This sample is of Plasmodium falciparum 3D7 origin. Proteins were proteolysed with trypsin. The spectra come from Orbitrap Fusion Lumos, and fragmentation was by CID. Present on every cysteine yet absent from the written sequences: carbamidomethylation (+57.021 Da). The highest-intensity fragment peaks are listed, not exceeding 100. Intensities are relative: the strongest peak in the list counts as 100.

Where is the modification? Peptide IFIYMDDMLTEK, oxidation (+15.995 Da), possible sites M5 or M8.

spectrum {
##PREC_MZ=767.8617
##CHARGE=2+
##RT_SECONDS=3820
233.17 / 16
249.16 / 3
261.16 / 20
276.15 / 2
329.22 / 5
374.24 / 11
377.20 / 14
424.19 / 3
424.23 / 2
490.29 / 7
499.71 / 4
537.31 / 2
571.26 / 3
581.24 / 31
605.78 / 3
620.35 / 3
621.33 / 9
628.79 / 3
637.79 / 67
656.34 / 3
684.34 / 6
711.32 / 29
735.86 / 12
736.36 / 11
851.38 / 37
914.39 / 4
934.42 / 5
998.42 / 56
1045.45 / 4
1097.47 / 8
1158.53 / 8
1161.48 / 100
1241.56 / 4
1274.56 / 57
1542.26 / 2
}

M5 bears the modification, and the peptide is IFIYM[Oxidation]DDMLTEK. On the basis of y5 at 621.33, y6 at 736.36 and y7 at 851.38, the site that fits is M5, not M8.

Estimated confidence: 99%
What each peak is:
- 233.17: a2
- 261.16: b2
- 276.15: y2
- 374.24: b3
- 377.20: y3
- 424.19: IYM[Oxidation] internal
- 490.29: y4
- 499.71: y8^2+
- 537.31: b4
- 571.26: FIYM[Oxidation] internal
- 581.24: y9^2+
- 605.78: y10-CH4SO^2+
- 621.33: y5
- 628.79: y10-H2O^2+
- 637.79: y10^2+
- 684.34: b5
- 711.32: y11^2+
- 735.86: parent-CH4SO^2+
- 736.36: y6
- 851.38: y7
- 934.42: y8-CH4SO
- 998.42: y8
- 1045.45: b8
- 1158.53: b9
- 1161.48: y9
- 1241.56: b10-H2O
- 1274.56: y10